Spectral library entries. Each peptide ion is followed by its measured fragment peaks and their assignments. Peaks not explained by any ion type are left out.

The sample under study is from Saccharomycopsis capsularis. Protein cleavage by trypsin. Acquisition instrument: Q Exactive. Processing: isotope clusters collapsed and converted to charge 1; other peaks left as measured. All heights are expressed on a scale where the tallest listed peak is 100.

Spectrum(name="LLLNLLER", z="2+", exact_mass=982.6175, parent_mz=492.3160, mz=[102.055, 158.092, 175.119, 199.180, 200.139, 215.139, 227.175, 228.134, 243.133, 304.163, 341.217, 417.244, 530.328, 627.342, 644.371, 740.423, 757.454, 870.537], intensity=[5, 5, 42, 89, 6, 21, 35, 21, 20, 7, 15, 14, 17, 6, 43, 4, 100, 29], label=["immonium E", "y1-17", "y1", "a2", "LN-28 internal", "LE-28 internal", "b2", "LN internal", "LE internal", "y2", "LLN internal", "y3", "y4", "y5-17", "y5", "y6-17", "y6", "y7"])
Confidence: near certain, 99%

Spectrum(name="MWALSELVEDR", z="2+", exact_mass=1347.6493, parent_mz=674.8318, mz=[104.053, 159.091, 173.128, 175.118, 201.122, 258.123, 290.130, 318.125, 389.163, 419.187, 518.253, 631.339, 760.385, 847.411, 960.495, 1031.530, 1217.607], intensity=[26, 25, 20, 41, 29, 9, 100, 56, 52, 11, 9, 20, 17, 63, 45, 86, 7], label=["immonium M", "immonium W", "LS-28 internal", "y1", "LS internal", "WA internal", "a2", "b2", "b3", "y3", "y4", "y5", "y6", "y7", "y8", "y9", "y10"])
Confidence: near certain, 99%